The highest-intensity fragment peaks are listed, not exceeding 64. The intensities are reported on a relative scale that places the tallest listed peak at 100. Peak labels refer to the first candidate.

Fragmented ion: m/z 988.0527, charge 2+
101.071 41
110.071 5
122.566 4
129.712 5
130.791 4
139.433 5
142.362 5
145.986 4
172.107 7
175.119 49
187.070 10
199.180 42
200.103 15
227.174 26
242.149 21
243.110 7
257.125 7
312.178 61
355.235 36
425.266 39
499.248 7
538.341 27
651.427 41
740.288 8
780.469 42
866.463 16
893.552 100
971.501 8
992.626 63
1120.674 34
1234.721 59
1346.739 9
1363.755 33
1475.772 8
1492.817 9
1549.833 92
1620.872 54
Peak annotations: 175.119 is y1 | 312.178 is y2 | 425.266 is y3 | 538.341 is y4 | 651.427 is y5 | 780.469 is y6 | 893.552 is y7 | 992.626 is y8 | 1120.674 is y9 | 1234.721 is y10 | 1363.755 is y11 | 1492.817 is y12 | 1549.833 is y13 | 1620.872 is y14 | 227.174 is b2 | 355.235 is b3 | 1346.739 is y11-NH3 | 1475.772 is y12-NH3 | 866.463 is y15-NH3^2 | 199.180 is a2 | 172.107 is QA-CO internal | 187.070 is GE internal | 200.103 is QA internal | 242.149 is LQ internal | 243.110 is NQ internal | 257.125 is QAG internal | 101.071 is Imm-Q | 110.071 is Imm-H
Peptide call: LLQAGEENQVLELLIHR
Match confidence: confident
Modified residues: none
Precursor error: +0.5 ppm
Explained intensity: 95%

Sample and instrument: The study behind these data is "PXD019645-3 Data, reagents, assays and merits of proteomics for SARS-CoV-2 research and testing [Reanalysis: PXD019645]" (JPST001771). Sample details: material: cells. enzyme=trypsin. Data were collected on Orbitrap Fusion Lumos.